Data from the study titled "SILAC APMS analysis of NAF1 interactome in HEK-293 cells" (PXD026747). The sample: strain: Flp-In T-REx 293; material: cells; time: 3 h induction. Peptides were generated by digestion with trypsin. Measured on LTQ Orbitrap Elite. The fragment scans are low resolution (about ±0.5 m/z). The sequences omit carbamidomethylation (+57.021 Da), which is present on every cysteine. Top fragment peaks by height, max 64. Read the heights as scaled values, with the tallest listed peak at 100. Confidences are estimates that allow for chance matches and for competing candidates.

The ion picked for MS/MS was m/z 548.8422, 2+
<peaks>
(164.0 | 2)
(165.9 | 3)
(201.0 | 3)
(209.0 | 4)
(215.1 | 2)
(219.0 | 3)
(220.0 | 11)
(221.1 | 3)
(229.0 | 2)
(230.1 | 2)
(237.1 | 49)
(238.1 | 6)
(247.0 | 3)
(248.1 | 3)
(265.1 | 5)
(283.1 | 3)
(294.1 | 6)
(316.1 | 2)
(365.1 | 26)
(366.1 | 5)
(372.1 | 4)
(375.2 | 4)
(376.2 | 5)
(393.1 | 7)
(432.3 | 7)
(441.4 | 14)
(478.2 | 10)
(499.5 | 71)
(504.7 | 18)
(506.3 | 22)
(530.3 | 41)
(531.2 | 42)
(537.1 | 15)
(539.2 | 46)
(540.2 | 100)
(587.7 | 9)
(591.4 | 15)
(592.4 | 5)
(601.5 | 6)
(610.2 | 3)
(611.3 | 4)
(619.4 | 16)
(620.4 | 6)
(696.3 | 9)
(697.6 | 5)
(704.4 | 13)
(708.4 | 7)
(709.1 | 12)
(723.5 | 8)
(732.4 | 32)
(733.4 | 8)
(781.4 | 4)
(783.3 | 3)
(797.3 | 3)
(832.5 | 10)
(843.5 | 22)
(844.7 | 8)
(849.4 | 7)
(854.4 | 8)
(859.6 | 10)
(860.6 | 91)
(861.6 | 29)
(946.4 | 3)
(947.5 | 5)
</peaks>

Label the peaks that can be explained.
mz,ion
265.1,y2+ +NK(+4.03)
393.1,y3+ +Q
506.3,y4+ +L
619.4,y5+ +L
732.4,y6+ +L
860.6,y7+ +Q
499.5,y8++ +H
237.1,b2+ +VH
365.1,b3+ +Q
478.2,b4+ +L
591.4,b5+ +L
704.4,b6+ +L
832.5,b7+ +Q
946.4,b8+ +N
248.1,y2-NH3+
375.2,y3-H2O+
376.2,y3-NH3+
843.5,y7-NH3+
219.0,b2-H2O+
220.0,b2-NH3+
540.2,precursor-H2O++
366.1,b3+ isotope
592.4,b5+ isotope
620.4,y5+ isotope
733.4,y6+ isotope
844.7,y7-NH3+ isotope
861.6,y7+ isotope

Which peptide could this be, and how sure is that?
VHQLLLQNK(+4.03), probability 0.99

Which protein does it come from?
Carboxyl-terminal PDZ ligand of neuronal nitric oxide synthase protein (NOS1AP, O75052), residues 335 to 343.